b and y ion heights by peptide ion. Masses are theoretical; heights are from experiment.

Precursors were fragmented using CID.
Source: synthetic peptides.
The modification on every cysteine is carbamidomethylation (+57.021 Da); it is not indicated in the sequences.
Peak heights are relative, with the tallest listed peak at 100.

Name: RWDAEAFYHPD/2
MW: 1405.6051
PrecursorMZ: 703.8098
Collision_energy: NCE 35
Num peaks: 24
231.098 19 y2
329.651 3 b5++
343.188 3 b2
368.156 6 y3
438.704 4 b7++
458.215 13 b3
520.235 4 b8++
529.252 2 b4
531.220 4 y4
532.720 1 y9++
588.765 91 b9++
625.759 6 y10++
637.291 8 b10++
658.294 13 b5
678.288 3 y5
729.331 6 b6
749.325 6 y6
876.400 26 b7
878.368 2 y7
949.405 12 y8
1039.463 100 b8
1064.432 2 y9
1176.522 80 b9
1250.511 2 y10

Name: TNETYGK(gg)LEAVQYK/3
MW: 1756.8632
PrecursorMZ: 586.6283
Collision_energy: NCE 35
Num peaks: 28
216.098 9 b2
310.176 6 y2
345.140 6 b3
369.195 1 y6++
425.737 8 y7++
438.235 11 y3
446.188 8 b4
454.709 3 b7++
511.251 7 b8++
537.303 23 y4
546.806 9 y8++
575.317 30 y9++
575.772 18 b9++
608.340 42 y5
609.251 16 b5
611.291 9 b10++
656.848 22 y10++
660.825 2 b11++
666.273 2 b6
707.372 41 y11++
724.854 3 b12++
737.383 39 y6
771.894 100 y12++
806.386 3 b13++
828.915 8 y13++
850.467 15 y7
908.411 5 b7
1021.495 2 b8

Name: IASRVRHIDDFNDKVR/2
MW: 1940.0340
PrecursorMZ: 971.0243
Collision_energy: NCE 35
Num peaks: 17
402.282 16 y3
517.309 2 y4
683.431 3 b6
770.387 8 b13++
778.421 35 y6
834.434 1 b14++
883.968 17 b15++
893.448 100 y7
933.574 4 b8
1008.474 2 y8
1048.601 66 b9
1121.559 2 y9
1163.628 19 b10
1258.617 4 y10
1424.739 3 b12
1539.766 11 b13
1766.930 1 b15

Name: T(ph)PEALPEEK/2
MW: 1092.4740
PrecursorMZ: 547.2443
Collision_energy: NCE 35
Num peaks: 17
251.629 2 y4++
276.155 21 y2
279.074 16 b2
343.690 3 y6++
405.198 2 y3
408.117 7 b3
456.737 16 y8++
479.154 18 b4
502.251 100 y4
592.238 30 b5
615.335 36 y5
686.372 29 y6
689.291 1 b6
815.415 27 y7
818.333 8 b7
912.467 19 y8
947.376 4 b8

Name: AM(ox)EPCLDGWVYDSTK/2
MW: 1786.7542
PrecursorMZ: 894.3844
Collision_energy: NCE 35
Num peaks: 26
335.193 9 y3
348.122 21 b3
445.175 2 b4
450.219 15 y4
605.206 4 b5
613.283 50 y5
672.300 6 y11++
712.351 40 y6
718.290 16 b6
720.827 90 y12++
785.348 33 y13++
833.317 32 b7
858.866 14 y14++
898.430 2 y7
955.452 50 y8
1070.479 41 y9
1076.418 16 b9
1175.486 31 b10
1183.563 13 y10
1338.549 9 b11
1343.594 5 y11
1440.646 100 y12
1453.576 9 b12
1540.608 1 b13
1569.689 14 y13
1641.656 2 b14

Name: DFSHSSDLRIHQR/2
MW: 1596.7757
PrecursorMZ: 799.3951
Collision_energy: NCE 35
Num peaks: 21
411.756 2 y6++
440.236 2 y3
469.270 2 y7++
487.194 2 b4
553.320 5 y4
556.302 3 y9++
574.226 3 b5
624.831 3 y10++
648.310 2 b11++
661.258 4 b6
668.347 5 y11++
709.422 2 y5
712.339 2 b12++
741.882 100 y12++
776.285 34 b7
822.506 34 y6
937.533 2 y7
1024.565 2 y8
1045.470 2 b9
1295.613 2 b11
1423.671 4 b12